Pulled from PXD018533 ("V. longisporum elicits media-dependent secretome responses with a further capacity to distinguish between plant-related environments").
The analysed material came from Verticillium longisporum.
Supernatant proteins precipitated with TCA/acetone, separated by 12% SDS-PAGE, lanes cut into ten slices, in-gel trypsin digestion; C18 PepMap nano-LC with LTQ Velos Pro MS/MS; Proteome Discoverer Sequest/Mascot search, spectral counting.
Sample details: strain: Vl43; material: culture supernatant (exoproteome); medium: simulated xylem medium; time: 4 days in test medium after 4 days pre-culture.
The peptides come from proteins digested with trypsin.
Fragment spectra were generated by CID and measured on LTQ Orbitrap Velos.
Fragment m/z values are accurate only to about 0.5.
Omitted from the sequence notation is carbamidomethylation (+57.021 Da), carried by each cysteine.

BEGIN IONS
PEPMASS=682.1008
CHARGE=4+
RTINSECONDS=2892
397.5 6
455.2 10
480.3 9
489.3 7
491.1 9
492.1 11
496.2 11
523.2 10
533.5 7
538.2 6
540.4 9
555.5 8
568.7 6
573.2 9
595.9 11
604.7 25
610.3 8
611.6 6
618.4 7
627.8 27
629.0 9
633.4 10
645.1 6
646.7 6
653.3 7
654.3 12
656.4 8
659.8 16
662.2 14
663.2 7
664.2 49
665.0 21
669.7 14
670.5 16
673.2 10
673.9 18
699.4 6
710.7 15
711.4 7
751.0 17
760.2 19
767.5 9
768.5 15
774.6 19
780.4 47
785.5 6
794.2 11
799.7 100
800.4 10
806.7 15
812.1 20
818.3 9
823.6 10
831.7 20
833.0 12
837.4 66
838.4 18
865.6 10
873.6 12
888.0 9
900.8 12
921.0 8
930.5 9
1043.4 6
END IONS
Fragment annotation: 768.5 -> y13++, 780.4 -> y20+++, 799.7 -> y21+++, 837.4 -> y22+++, 595.9 -> b11++, 653.3 -> b12++, 873.6 -> b16++, 921.0 -> b17-H2O++
Interpretation: DTIGPLHWAAQDNVQVINQHVDVR
Assignment confidence: firm, 98%
Precursor error: +0.3 ppm; Cleavages seen: 6 of 23; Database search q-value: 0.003; Observed mass: 2724.374 Da; Stretches of unproven order: D1-T2, P5-Q11, N13-V16, I17-R24